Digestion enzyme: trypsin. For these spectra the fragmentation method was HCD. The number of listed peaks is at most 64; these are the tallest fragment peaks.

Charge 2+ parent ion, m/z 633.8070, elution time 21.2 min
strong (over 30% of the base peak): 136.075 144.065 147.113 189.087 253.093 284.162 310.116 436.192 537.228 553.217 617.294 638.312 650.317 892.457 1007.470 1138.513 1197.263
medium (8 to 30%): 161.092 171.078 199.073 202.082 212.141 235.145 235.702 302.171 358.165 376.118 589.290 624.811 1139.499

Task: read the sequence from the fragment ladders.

Precursor record: m/z 633.8070 | charge 2+ | neutral mass 1265.599 Da.

Reading from the C-terminal end, the y series starts at water plus a proton (19.018):
y1 147.113: +128.095 = K
y3 436.192: +289.079 = possibly C(+57.02) + E (order not shown)
y4 537.228: +101.036 = T
y5 650.317: +113.089 = L/I
y7 892.457: +242.140 = possibly E + L/I, or K + N (order not shown)
y8 1007.470: +115.013 = D
y9 1138.513: +131.043 = M
Delta (MH+ - last y): 128.09 = K

These singly charged ions give only part of the sequence: KMD<242.140>LT<289.079>K. L = Leu or Ile.

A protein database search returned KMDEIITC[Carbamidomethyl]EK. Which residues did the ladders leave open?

EI weighs 242.127, for the gap of 242.140.
C[Carbamidomethyl]E weighs 289.073, for the gap of 289.079.
Whole peptide: calculated 1265.600 Da, measured 1265.599.

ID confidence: 0.99
Fragment matches: 147.11 y1 +K, 436.19 y3 +C[Carbamidomethyl]E, 537.23 y4 +T, 650.32 y5 +I, 892.46 y7 +EI, 1007.47 y8 +D, 1138.51 y9 +M, 617.29 b5, 624.81 precursor-H2O^2, 376.12 internal MDE